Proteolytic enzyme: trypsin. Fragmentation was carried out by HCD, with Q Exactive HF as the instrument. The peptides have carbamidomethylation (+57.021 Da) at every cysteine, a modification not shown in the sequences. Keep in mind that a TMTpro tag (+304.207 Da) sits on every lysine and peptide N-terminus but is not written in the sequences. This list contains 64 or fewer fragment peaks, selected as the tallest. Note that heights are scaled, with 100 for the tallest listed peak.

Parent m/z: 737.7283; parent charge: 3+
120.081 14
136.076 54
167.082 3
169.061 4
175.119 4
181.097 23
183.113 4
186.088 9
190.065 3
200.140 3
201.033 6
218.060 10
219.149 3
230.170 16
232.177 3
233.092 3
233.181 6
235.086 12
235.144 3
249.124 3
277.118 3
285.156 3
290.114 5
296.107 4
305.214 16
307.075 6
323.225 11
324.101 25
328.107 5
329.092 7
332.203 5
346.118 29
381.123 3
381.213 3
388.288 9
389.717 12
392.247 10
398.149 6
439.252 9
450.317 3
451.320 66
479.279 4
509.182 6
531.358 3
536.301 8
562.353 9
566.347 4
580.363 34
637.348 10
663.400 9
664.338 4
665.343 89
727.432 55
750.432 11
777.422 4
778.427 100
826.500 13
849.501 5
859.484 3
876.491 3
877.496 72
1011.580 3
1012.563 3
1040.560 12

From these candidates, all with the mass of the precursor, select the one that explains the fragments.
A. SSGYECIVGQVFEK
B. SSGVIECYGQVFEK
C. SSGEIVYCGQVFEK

The answer is SSGEIVYCGQVFEK, option C. Per candidate, the matched b and y ions number 8 for A, 9 for B and 12 for C.

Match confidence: 0.99
Explained peaks: b5 at 778.427, b4 at 665.343, b6 at 877.496, y1 at 451.320, y3 at 727.432, Y immonium at 136.076, y2 at 580.363, internal CGQ at 346.118, internal YC at 324.101, cleaved tag at 305.214, F immonium at 120.081, y4 at 826.500, b7 at 1040.560, a5 at 750.432, internal CG at 218.060, b1 at 392.247, a4 at 637.348, y2-H2O at 562.353, internal GQ at 186.088, b3 at 536.301, internal YCGQ at 509.182, a6 at 849.501, b2 at 479.279, internal YC-CO at 296.107, y6 at 1011.580, internal YCG at 381.123, a7 at 1012.563, internal FE-CO at 249.124, internal CG-CO at 190.065, internal FE at 277.118, b6-H2O at 859.484, internal GQV at 285.156